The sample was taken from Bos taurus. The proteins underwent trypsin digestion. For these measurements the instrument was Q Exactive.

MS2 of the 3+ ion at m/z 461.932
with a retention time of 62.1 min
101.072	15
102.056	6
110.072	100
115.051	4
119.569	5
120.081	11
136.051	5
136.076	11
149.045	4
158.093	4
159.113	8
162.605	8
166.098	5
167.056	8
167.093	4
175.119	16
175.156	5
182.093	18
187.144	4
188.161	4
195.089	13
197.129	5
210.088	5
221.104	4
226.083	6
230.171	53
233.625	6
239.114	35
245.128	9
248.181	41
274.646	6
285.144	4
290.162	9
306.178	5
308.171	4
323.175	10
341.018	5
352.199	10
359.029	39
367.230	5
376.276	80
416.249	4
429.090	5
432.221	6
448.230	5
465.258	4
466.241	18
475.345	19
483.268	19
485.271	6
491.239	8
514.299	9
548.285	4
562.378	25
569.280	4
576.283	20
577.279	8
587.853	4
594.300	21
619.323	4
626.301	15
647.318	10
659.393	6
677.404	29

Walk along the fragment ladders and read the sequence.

At charge 3+, a precursor m/z of 461.932 gives a neutral mass of 1382.774 Da.

y ions in order from the C-terminus, measured from water plus a proton (19.018):
y1 376.276: +357.258 = K(+229.16)
y2 475.345: +99.069 = V
y3 562.378: +87.033 = S
y4 677.404: +115.026 = D
The last y ion falls 706.38 short of MH+, which corresponds to a gap, not read here

Take a proton (1.007) as the start and read the b series from the N-terminus:
b2 239.114: +238.107 = possibly H + T (order not shown)
b3 352.199: +113.085 = L/I
b4 466.241: +114.042 = N
b5 594.300: +128.059 = Q

From b 594.300, y 677.404 and the neutral mass: 113.08 = L/I

The steps fix [238.107]LNQLDSVK(tmt), where a mass stands for residues that they leave open. Any L could be I.

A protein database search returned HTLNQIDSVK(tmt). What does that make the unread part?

238.107 = HT (calculated 238.107)
Whole peptide: calculated 1382.772 Da, measured 1382.774.

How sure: 99%
Ions assigned: 101.072 = Q immonium; 110.072 = H immonium; 221.104 = b2-H2O; 230.171 = whole tag; 233.625 = b4²⁺; 239.114 = b2; 352.199 = b3; 376.276 = y1; 416.249 = y9³⁺; 448.230 = b4-H2O; 466.241 = b4; 475.345 = y2; 562.378 = y3; 577.279 = b5-NH3; 594.300 = b5; 659.393 = y4-H2O; 677.404 = y4